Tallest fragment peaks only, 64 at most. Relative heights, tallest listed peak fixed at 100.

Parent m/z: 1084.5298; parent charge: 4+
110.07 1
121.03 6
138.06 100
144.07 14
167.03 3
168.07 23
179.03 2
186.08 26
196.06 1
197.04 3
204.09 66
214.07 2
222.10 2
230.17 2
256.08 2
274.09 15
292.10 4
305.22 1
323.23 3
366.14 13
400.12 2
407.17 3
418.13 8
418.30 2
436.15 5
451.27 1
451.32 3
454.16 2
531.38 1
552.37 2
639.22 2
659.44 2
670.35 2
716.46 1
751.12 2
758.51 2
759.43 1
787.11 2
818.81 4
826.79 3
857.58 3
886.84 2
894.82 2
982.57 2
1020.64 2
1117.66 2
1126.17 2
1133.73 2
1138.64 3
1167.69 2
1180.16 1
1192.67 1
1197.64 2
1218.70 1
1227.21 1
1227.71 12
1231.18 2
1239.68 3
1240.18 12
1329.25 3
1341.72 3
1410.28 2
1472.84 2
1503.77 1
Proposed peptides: unassigned
Measured neutral mass: 4334.090 Da

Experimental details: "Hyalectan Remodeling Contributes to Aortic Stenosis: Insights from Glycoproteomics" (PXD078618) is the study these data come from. Organism(s): Homo sapiens. Sample details: material: aortic valve leaflet; extract: guanidine HCl extract, glycopeptide enriched (HILIC-Z); multiplexed groups: control valve, noncalcified and calcified regions of diseased valve, pooled reference. Proteins were cut into peptides with trypsin. Spectra were acquired by HCD fragmentation; the instrument was Orbitrap Ascend.